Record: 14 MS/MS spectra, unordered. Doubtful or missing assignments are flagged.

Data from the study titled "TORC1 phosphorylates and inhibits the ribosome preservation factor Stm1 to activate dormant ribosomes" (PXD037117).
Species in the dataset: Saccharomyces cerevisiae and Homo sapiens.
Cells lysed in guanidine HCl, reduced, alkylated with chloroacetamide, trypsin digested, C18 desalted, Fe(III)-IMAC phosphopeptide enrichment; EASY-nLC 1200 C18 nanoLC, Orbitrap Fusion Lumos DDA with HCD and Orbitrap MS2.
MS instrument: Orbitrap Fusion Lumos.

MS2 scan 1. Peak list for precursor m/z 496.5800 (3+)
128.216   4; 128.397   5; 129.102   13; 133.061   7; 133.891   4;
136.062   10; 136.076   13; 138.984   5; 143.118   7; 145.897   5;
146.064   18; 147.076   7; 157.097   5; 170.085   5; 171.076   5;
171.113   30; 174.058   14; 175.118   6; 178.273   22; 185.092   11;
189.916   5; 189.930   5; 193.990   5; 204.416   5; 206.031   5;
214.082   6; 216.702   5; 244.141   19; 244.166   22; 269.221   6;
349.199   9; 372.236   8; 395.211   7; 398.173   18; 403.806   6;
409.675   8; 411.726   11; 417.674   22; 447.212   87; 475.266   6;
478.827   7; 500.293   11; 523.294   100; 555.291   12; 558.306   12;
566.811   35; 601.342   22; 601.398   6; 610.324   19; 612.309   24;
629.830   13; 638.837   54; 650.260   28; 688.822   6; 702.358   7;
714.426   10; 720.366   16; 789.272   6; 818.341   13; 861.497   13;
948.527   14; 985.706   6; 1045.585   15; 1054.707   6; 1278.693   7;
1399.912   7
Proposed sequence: LGSSPSFLTQKS(ph)R (firm)
Modified residues: phosphorylation on S12 | Share of listed intensity explained: 39% | Bond coverage: 2 of 12 | Precursor neutral mass: 1486.718 Da | Residues the ladder does not order: L1-G2, S3-S12
Identified fragments:
175.118	y1
171.113	b2
244.141	y2-H3PO4
372.236	y3-H3PO4
500.293	y4-H3PO4
601.342	y5-H3PO4
714.426	y6-H3PO4
861.497	y7-H3PO4
948.527	y8-H3PO4
1045.585	y9-H3PO4
523.294	y9-H3PO4^2
566.811	y10-H3PO4^2
610.324	y11-H3PO4^2
638.837	y12-H3PO4^2
143.118	a2

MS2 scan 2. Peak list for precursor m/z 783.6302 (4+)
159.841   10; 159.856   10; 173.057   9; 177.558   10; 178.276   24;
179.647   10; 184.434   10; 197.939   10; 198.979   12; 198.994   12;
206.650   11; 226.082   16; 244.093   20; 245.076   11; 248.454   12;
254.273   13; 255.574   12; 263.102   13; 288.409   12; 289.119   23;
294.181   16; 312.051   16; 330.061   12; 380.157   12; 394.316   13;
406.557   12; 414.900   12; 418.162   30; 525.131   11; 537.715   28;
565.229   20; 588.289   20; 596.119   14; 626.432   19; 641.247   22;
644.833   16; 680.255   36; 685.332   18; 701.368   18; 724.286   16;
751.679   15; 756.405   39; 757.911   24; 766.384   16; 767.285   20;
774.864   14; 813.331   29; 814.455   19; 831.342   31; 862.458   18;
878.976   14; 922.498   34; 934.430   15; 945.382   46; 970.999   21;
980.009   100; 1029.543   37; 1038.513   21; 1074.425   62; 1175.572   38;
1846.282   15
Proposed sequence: unassigned
Precursor neutral mass: 3130.492 Da

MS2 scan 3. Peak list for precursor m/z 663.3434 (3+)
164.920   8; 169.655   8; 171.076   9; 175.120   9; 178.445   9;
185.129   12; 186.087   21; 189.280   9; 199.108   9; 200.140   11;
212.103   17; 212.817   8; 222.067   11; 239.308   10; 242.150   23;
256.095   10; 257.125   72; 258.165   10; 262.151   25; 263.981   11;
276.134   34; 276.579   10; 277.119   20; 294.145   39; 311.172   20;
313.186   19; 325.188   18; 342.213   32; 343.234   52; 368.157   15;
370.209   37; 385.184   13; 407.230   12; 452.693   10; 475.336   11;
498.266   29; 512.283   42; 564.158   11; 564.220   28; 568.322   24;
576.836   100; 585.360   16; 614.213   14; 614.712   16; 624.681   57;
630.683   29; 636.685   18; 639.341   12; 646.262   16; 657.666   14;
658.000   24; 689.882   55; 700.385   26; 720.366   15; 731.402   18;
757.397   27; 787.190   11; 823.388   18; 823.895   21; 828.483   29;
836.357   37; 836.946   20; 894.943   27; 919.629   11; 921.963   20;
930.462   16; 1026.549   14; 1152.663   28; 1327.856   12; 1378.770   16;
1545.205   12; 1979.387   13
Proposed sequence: KAAAST(ph)PEPNLKDLEPVK (good); KAAAS(ph)TPEPNLKDLEPVK (speculative)
Modified residues: phosphorylation on T6 | Share of listed intensity explained: 42% | Bond coverage: 9 of 17 | Precursor neutral mass: 1987.008 Da | Residues the ladder does not order: S5-T6, P7-E8, P9-L11, L14-E15, P16-K18
Identified fragments (top candidate):
343.234	y3
585.360	y5
700.385	y6
828.483	y7
1152.663	y10
576.836	y10^2
1378.770	y12
689.882	y12^2
894.943	y16^2
930.462	y17^2
200.140	b2
342.213	b4
836.357	b8
823.388	b15^2
731.402	y13-H3PO4^2
325.188	b4-NH3
512.283	b6-H3PO4
630.683	p-H3PO4^3
657.666	p-NH3^3
212.103	int(PN)
658.000	p-NH3^3+i
823.895	b15^2+i

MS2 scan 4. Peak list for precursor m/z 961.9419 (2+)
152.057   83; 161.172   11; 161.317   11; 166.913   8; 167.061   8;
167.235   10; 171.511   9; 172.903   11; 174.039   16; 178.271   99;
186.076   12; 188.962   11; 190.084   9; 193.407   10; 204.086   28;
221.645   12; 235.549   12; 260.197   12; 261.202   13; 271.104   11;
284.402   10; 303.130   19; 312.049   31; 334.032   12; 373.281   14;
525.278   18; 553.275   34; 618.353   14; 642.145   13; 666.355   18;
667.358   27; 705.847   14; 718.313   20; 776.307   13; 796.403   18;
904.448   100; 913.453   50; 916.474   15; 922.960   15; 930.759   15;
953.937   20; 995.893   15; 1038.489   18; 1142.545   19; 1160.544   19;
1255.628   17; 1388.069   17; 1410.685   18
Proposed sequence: no peptide assigned
Precursor neutral mass: 1921.869 Da

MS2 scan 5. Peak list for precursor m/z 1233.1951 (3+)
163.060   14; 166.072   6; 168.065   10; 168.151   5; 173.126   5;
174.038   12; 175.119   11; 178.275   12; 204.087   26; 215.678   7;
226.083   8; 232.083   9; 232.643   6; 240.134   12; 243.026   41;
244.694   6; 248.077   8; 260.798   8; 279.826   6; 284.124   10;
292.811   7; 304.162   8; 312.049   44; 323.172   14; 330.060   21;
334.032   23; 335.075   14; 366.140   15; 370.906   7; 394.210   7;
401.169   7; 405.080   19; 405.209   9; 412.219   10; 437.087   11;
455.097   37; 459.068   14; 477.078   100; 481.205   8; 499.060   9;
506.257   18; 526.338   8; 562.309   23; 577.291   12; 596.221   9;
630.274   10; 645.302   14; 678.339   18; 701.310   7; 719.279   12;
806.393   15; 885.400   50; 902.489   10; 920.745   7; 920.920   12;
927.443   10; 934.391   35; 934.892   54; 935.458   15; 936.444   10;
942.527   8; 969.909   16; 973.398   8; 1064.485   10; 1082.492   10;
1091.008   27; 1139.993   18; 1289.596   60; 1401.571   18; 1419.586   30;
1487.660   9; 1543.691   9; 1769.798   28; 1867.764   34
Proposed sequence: none found
Precursor neutral mass: 3696.563 Da

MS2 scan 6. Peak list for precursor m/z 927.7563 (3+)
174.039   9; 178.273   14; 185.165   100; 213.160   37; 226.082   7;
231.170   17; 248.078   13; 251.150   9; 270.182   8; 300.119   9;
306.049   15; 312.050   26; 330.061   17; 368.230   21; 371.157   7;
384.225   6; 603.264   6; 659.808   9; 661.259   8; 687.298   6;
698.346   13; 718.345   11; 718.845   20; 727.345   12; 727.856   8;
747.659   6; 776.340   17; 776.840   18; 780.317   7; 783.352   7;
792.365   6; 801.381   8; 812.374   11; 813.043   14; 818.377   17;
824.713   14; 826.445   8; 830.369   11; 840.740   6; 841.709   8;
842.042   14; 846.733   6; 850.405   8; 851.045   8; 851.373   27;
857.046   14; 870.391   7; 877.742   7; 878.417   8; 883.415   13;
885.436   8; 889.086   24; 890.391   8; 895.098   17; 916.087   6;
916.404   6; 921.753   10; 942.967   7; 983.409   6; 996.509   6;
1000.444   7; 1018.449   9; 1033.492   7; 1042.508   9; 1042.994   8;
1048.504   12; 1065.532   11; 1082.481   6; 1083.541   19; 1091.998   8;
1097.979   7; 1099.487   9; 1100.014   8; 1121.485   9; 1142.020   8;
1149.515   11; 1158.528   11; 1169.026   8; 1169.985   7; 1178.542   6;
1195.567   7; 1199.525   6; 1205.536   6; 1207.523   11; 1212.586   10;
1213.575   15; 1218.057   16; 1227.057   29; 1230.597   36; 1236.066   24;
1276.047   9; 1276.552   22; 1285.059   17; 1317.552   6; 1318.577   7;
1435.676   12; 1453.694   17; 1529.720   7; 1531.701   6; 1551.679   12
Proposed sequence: IVGNTDAEKNSTPSDASS(ph)TKNTDHIV (tentative); IVGNTDAEKNSTPSDASST(ph)KNTDHIV (speculative); IVGNTDAEKNSTPSDAS(ph)STKNTDHIV (speculative)
Precursor neutral mass: 2780.247 Da
Identified fragments (top candidate):
231.170	y2
368.230	y3
698.346	y6
826.445	y7
1551.679	y14
776.340	y14^2
1199.525	y22^2
1285.059	y24^2
857.046	y24^3
213.160	b2
270.182	b3
384.225	b4
1042.508	b10
1230.597	b12
1529.720	b15
1099.487	b21^2
1207.523	b23^2
1276.047	b24^2
996.509	y9-H3PO4
1083.541	y10-H3PO4
1453.694	y14-H3PO4
727.345	y14-H3PO4^2
878.417	y17-H3PO4^2
1082.481	y20-H2O^2
1100.014	y21-H3PO4^2
1236.066	y24-H3PO4^2
1276.552	y24-NH3^2
783.352	b8-NH3
1212.586	b12-H2O
1213.575	b12-NH3
792.365	b16-NH3^2
1158.528	b23-H3PO4^2
1227.057	b24-H3PO4^2
185.165	a2
895.098	p-H3PO4^3
921.753	p-H2O^3
251.150	int(HI)
300.119	int(PSD)
371.157	int(PSDA)
727.856	y14-H3PO4^2+i
776.840	y14^2+i

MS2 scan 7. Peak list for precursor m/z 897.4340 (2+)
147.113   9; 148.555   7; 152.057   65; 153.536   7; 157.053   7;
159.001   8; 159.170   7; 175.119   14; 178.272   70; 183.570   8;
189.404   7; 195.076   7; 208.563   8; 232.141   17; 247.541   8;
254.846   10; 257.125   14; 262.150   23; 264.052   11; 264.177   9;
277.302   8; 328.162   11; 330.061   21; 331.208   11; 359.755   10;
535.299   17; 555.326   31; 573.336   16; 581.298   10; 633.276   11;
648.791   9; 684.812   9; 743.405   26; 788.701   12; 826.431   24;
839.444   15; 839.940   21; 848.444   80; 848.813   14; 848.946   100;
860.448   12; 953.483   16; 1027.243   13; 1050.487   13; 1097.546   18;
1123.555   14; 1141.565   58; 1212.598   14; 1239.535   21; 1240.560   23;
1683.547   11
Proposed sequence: unknown
Precursor neutral mass: 1792.853 Da

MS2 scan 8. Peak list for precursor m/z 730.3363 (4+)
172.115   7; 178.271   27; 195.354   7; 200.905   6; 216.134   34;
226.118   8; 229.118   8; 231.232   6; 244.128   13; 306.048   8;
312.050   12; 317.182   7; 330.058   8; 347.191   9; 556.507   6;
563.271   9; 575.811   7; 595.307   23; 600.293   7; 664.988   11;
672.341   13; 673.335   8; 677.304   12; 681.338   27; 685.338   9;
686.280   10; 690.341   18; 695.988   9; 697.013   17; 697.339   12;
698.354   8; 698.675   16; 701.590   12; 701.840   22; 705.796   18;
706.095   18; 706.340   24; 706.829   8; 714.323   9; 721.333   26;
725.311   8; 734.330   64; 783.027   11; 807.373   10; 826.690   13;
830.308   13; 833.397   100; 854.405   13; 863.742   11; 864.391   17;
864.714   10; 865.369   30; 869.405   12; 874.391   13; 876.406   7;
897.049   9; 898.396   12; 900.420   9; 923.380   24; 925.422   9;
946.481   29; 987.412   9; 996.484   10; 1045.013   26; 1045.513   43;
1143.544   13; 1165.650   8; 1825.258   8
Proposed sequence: no reliable match
Precursor neutral mass: 2917.316 Da

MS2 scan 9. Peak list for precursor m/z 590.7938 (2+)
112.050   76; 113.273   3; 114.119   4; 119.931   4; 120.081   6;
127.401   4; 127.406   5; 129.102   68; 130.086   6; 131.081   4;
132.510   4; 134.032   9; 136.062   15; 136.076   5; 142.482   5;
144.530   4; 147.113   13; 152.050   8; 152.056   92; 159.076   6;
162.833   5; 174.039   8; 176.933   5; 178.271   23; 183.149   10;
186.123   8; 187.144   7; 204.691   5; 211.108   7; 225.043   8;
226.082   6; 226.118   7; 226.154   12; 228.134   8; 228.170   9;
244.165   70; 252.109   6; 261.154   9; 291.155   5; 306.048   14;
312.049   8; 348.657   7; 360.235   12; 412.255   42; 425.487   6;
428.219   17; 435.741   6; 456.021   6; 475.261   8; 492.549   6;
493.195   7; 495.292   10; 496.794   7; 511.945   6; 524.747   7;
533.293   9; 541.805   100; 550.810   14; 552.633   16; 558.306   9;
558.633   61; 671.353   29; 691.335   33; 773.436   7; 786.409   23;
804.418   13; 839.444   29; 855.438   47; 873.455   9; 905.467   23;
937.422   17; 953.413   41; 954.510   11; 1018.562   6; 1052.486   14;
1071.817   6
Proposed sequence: KVTQMT(ph)PAPK (firm)
Modified residues: phosphorylation on T6 | Share of listed intensity explained: 43% | Bond coverage: 5 of 9 | Precursor neutral mass: 1179.573 Da | Residues the ladder does not order: T3-T6, P7-A8
Identified fragments:
147.113	y1
244.165	y2
412.255	y4
953.413	y8
1052.486	y9
228.170	b2
937.422	b8
129.102	y1-H2O
130.086	y1-NH3
226.154	y2-H2O
495.292	y5-H3PO4
855.438	y8-H3PO4
428.219	y8-H3PO4^2
954.510	y9-H3PO4
671.353	b6-H3PO4
839.444	b8-H3PO4
541.805	p-H3PO4^2

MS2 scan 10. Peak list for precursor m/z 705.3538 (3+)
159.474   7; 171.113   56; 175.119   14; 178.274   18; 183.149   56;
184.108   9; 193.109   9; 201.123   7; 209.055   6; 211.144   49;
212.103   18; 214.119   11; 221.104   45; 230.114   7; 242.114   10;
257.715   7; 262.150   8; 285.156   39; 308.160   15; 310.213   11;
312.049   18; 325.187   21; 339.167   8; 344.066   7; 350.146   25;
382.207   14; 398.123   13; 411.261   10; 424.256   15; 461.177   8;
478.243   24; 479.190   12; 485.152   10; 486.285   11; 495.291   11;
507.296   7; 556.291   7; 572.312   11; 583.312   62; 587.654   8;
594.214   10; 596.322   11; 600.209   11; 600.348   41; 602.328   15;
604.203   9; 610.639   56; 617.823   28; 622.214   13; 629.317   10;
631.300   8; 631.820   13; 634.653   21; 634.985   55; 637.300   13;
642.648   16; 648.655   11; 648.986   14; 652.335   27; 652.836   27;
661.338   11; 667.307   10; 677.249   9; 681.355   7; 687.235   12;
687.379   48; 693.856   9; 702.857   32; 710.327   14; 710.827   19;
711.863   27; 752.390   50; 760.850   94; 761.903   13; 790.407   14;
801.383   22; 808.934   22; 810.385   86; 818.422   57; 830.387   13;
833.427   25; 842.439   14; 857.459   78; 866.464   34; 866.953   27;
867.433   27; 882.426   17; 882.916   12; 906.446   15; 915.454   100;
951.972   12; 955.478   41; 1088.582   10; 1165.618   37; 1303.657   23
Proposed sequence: AVNPLVTSS(ph)PIHMSPLQSR (good)
Modified residues: phosphorylation on S9 | Share of listed intensity explained: 55% | Bond coverage: 13 of 18 | Precursor neutral mass: 2113.040 Da | Residues the ladder does not order: A1-V2, S8-S9, P10-I11, P15-Q17
Identified fragments:
175.119	y1
262.150	y2
600.348	y5
687.379	y6
818.422	y7
955.478	y8
478.243	y8^2
1165.618	y10
583.312	y10^2
710.327	y12^2
760.850	y13^2
810.385	y14^2
915.454	y16^2
610.639	y16^3
648.655	y17^3
171.113	b2
285.156	b3
382.207	b4
495.291	b5
617.823	y11-H3PO4^2
661.338	y12-H3PO4^2
711.863	y13-H3PO4^2
866.464	y16-H3PO4^2
906.446	y16-H2O^2
183.149	int(PL-CO)
184.108	int(NP-CO)
201.123	int(VT)
211.144	int(PL)
212.103	int(NP)
214.119	int(VN)
310.213	int(PLV)
325.187	int(NPL)
411.261	int(PLVT)
424.256	int(VNPL)
648.986	y17^3+i
710.827	y12^2+i
866.953	y16-H3PO4^2+i

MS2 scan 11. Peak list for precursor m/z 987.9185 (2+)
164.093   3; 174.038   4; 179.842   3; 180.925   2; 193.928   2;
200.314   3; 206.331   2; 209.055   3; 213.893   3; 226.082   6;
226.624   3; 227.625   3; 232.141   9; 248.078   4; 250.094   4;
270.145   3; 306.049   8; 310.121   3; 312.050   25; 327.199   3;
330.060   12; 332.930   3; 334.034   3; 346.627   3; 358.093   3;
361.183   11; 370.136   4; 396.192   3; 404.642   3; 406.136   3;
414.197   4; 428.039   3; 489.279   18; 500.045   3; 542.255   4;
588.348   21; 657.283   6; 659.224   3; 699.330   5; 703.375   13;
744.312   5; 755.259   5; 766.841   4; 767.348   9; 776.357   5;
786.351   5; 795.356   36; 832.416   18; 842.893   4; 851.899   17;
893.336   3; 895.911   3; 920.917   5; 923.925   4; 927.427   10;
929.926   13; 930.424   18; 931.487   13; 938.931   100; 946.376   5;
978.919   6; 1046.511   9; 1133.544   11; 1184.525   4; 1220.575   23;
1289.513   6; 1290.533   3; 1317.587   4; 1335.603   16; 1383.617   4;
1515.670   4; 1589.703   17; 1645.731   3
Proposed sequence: SSIGS(ph)QDSSDVEDVKEGR (firm)
Modified residues: phosphorylation on S5 | Share of listed intensity explained: 61% | Bond coverage: 11 of 17 | Precursor neutral mass: 1973.822 Da | Residues the ladder does not order: S1-Q6, G17-R18
Identified fragments:
232.141	y2
361.183	y3
489.279	y4
588.348	y5
703.375	y6
832.416	y7
931.487	y8
1046.511	y9
1133.544	y10
1220.575	y11
1335.603	y12
755.259	b7
1317.587	y12-H2O
766.841	y14-H3PO4^2
1589.703	y15-H3PO4
795.356	y15-H3PO4^2
270.145	b3-H2O
414.197	b5-H3PO4
542.255	b6-H3PO4
657.283	b7-H3PO4
744.312	b8-H3PO4
946.376	b10-H3PO4
1289.513	b13-H3PO4
1645.731	b16-H3PO4
938.931	p-H3PO4^2
978.919	p-H2O^2
1290.533	b13-H3PO4+i

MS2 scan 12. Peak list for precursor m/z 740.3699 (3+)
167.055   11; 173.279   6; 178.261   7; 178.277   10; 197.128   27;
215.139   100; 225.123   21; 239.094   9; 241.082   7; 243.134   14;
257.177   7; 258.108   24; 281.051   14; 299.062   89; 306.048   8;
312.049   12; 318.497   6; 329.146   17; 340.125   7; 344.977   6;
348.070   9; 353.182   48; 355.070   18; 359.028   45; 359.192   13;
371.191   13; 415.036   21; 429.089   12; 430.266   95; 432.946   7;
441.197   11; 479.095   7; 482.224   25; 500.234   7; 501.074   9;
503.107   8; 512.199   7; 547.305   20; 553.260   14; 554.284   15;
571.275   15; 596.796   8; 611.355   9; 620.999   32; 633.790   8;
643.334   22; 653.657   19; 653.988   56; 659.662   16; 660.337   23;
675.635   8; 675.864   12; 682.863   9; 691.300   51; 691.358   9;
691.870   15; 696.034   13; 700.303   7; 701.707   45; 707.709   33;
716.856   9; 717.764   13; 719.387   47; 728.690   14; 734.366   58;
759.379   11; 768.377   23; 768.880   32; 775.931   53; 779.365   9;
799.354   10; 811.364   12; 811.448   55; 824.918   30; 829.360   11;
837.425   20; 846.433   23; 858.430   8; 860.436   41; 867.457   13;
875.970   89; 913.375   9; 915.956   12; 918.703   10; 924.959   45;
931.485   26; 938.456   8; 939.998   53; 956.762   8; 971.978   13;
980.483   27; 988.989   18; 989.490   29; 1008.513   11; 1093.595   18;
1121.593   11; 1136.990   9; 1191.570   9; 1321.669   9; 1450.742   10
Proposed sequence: EIQEALSEKPTREPT(ph)PSVK (good)
Modified residues: phosphorylation on T15 | Share of listed intensity explained: 59% | Bond coverage: 9 of 18 | Precursor neutral mass: 2218.088 Da | Residues the ladder does not order: E1-I2, S7-E8, P10-R12, E13-T15, P16-K19
Identified fragments:
430.266	y4
1191.570	y10
660.337	y11^2
768.377	y13^2
824.918	y14^2
860.436	y15^2
924.959	y16^2
988.989	y17^2
659.662	y17^3
243.134	b2
371.191	b3
500.234	b4
571.275	b5
691.870	b12^2
691.300	y6-NH3
1093.595	y10-H3PO4
547.305	y10-H3PO4^2
611.355	y11-H3PO4^2
719.387	y13-H3PO4^2
759.379	y13-H2O^2
775.931	y14-H3PO4^2
811.448	y15-H3PO4^2
875.970	y16-H3PO4^2
915.956	y16-H2O^2
939.998	y17-H3PO4^2
980.483	y17-NH3^2
225.123	b2-H2O
353.182	b3-H2O
482.224	b4-H2O
553.260	b5-H2O
554.284	b10-H2O^2
682.863	b12-H2O^2
846.433	b15-H3PO4^2
215.139	a2
707.709	p-H3PO4^3
734.366	p-H2O^3
258.108	int(QE)
329.146	int(QEA)
768.880	y13^2+i
989.490	y17^2+i

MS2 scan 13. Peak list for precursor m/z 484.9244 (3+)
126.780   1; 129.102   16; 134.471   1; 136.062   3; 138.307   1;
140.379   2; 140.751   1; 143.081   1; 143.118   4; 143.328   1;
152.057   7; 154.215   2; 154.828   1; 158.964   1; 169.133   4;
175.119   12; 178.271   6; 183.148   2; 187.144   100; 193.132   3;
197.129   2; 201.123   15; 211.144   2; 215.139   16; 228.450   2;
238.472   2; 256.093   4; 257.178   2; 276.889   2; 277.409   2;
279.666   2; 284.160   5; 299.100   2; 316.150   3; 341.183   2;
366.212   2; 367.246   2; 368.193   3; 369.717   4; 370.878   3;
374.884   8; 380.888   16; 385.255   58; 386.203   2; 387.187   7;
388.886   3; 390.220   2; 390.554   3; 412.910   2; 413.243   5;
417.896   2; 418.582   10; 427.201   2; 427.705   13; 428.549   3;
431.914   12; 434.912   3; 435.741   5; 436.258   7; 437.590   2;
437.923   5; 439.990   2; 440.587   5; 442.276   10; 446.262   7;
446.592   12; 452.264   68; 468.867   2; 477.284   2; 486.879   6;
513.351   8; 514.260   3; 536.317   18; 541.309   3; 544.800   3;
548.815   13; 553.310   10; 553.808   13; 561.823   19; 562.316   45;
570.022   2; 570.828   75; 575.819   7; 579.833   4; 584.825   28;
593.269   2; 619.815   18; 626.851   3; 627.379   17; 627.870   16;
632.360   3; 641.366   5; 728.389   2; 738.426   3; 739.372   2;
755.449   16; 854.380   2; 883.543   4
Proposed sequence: TLS(ph)TSKQNKPIR (firm)
Modified residues: phosphorylation on S3 | Share of listed intensity explained: 49% | Bond coverage: 7 of 11 | Precursor neutral mass: 1451.751 Da | Residues the ladder does not order: T1-L2, T4-S5, Q7-N8, P10-I11
Identified fragments:
175.119	y1
385.255	y3
193.132	y3^2
513.351	y4
257.178	y4^2
755.449	y6
883.543	y7
442.276	y7^2
536.317	y9^2
619.815	y10^2
215.139	b2
367.246	y3-H2O
738.426	y6-NH3
369.717	y6-NH3^2
477.284	y8-NH3^2
570.828	y10-H3PO4^2
197.129	b2-H2O
284.160	b3-H3PO4
728.389	b7-H3PO4
187.144	a2
452.264	p-H3PO4^3
183.148	int(PI-CO)
211.144	int(PI)

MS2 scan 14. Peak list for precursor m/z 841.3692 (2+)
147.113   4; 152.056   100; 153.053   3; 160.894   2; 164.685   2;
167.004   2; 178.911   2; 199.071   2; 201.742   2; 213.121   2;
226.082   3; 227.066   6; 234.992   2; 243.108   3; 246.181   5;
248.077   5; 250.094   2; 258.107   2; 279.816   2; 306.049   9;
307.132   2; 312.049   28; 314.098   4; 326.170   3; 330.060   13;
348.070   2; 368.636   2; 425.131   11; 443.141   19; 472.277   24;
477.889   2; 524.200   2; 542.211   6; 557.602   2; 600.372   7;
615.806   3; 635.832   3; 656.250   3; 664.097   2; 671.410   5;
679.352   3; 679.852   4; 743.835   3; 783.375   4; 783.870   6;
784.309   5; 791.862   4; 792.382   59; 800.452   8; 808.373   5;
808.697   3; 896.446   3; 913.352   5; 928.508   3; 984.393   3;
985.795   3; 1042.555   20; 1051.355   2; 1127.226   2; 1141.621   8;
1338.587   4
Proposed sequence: (ac)-S(ph)DSEVNQEAKPEVK (good)
Modified residues: acetylation on the N-terminus and phosphorylation on S1 | Share of listed intensity explained: 47% | Bond coverage: 11 of 13 | Precursor neutral mass: 1680.724 Da | Residues the ladder does not order: S1-D2, P11-E12
Identified fragments:
147.113	y1
246.181	y2
472.277	y4
600.372	y5
671.410	y6
800.452	y7
928.508	y8
1042.555	y9
1141.621	y10
635.832	y11^2
679.352	y12^2
227.066	b2-H3PO4
314.098	b3-H3PO4
443.141	b4-H3PO4
542.211	b5-H3PO4
656.250	b6-H3PO4
784.309	b7-H3PO4
913.352	b8-H3PO4
984.393	b9-H3PO4
1338.587	b12-H3PO4
792.382	p-H3PO4^2
243.108	int(NQ)
258.107	int(QE)
326.170	int(PEV)
679.852	y12^2+i